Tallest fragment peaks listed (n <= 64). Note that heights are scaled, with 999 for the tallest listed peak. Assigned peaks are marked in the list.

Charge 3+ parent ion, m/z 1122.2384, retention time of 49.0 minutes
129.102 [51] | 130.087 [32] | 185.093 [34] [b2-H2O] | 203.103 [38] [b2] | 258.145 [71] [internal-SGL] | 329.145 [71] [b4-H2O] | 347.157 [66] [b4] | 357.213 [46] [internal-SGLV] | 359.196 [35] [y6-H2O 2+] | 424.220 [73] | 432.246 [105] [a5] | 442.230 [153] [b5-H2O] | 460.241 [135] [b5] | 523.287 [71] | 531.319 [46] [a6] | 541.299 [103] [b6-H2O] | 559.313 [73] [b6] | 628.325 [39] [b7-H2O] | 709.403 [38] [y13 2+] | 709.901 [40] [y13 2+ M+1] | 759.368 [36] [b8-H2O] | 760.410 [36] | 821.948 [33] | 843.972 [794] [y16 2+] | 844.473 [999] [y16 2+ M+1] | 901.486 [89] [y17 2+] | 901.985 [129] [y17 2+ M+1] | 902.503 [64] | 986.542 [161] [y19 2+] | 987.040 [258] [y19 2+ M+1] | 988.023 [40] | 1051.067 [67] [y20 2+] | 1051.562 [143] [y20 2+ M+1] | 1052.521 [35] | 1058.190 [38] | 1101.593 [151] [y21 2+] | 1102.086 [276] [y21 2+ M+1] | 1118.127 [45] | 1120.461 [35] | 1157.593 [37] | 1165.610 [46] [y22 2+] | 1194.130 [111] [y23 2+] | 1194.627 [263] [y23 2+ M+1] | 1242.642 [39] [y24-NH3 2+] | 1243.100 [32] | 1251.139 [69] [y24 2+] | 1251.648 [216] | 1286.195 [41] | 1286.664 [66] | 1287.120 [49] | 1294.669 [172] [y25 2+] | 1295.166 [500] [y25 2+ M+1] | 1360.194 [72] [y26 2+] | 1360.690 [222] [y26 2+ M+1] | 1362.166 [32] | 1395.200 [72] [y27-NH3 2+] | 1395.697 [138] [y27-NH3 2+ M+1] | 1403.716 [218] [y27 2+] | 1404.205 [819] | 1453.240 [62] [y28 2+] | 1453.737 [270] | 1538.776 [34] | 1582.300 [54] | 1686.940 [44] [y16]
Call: TTSGLVSMSNGQTEGLDPATANLATVIRTAMTR - probable, 90%
Elemental formula: C138H238N42O51S2; Calculated monoisotopic mass: 3363.6763 Da; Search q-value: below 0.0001; Source protein: Cell division protein FtsA (Amuc_1101, B2UR42); Taxon: Akkermansia muciniphila; Observed mass: 3363.693 Da

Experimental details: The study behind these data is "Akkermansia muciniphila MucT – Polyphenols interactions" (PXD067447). Sample organism: Akkermansia muciniphila ATCC BAA-835. Sample details: strain: MucT (ATCC BAA-835); material: cells; medium: basal medium; treatment: vehicle control; time: 12 h. The proteins had been digested by trypsin. Measured on Orbitrap Exploris 480 (HCD).